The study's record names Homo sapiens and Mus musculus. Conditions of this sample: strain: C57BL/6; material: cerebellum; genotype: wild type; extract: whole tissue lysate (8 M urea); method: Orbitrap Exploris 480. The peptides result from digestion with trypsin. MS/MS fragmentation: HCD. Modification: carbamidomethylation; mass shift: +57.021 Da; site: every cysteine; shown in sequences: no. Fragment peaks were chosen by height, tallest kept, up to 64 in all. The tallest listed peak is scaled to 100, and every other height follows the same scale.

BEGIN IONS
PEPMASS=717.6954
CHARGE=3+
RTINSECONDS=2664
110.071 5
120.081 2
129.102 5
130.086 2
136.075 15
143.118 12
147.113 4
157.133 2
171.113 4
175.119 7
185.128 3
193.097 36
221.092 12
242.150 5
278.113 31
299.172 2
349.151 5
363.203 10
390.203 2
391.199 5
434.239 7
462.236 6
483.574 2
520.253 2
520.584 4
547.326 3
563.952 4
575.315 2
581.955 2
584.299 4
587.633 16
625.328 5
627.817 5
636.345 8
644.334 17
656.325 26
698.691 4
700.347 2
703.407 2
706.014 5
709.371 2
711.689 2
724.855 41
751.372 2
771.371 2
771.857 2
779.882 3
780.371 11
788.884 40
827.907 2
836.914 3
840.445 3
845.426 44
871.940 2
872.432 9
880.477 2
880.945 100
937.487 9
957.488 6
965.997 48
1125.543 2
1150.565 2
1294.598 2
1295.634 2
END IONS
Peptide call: GYGIALQHGSPYRDVFSQR (99%)
Chemical formula: C96H143N29O28
Calculated monoisotopic mass: 2150.0657 Da
Error: -0.6 ppm
Share of listed intensity explained: 88%
Cleavages seen: 13 of 18
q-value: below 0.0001
Neutral mass: 2150.064 Da
Order not shown by the fragments: P11-R13, V15-Q18
Explained peaks:
ion	m/z
y15++	880.945
y17++	965.997
y14++	845.426
y12++	724.855
y13++	788.884
a2	193.097
b3	278.113
y11++	656.325
y17+++	644.334
imm. Y	136.075
int(GI-CO)	143.118
b2	221.092
y13-NH3++	780.371
a4	363.203
b16-H2O++	872.432
y16++	937.487
y5	636.345
y1	175.119
a5	434.239
b5	462.236
y17-NH3++	957.488
int(LQ)	242.150
y16+++	625.328
imm. H	110.071
y10++	627.817
b4	391.199
y18+++	698.691
y9++	584.299
int(GI)	171.113
y14-NH3++	836.914
y13-H2O++	779.882
a6	547.326
int(IA)	185.128
int(IA-CO)	157.133
y15-H2O++	871.940
y9-NH3	1150.565
precursor-H2O+++	711.689
imm. F	120.081
y4-NH3	520.253
y6	751.372
b6	575.315